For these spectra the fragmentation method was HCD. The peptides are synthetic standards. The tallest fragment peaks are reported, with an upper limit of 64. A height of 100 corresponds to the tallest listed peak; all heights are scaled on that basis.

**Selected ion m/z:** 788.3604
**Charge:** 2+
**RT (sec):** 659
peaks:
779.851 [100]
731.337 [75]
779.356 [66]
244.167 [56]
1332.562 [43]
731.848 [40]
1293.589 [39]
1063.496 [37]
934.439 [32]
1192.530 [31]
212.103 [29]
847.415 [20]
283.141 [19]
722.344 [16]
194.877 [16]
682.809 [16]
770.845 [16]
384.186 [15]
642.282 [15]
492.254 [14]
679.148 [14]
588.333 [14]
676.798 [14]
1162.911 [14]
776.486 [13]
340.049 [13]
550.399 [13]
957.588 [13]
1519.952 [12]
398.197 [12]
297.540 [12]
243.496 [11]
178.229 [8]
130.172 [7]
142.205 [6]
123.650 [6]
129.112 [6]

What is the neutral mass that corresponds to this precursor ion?
Taking the proton mass 1.00728 off the m/z and then multiplying by 2 gives 1574.706 Da.

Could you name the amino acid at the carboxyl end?
K, that is, lysine.

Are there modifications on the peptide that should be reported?
No.

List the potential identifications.
NPATEESGSDSKEPK, probability 99%

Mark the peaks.
prec-NH3++ at 779.851, y14++ at 731.337, prec-H2O++ at 779.356, y2+ at 244.167, b13+ at 1332.562, y12+ at 1293.589, y10+ at 1063.496, y9+ at 934.439, y11+ at 1192.530, b2+ at 212.103, y8+ at 847.415, b3+ at 283.141, y14-H2O++ at 722.344, y13++ at 682.809, b4+ at 384.186, b6+ at 642.282, y5+ at 588.333

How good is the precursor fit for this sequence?
The expected m/z is 788.3603, making the error +0.2 ppm.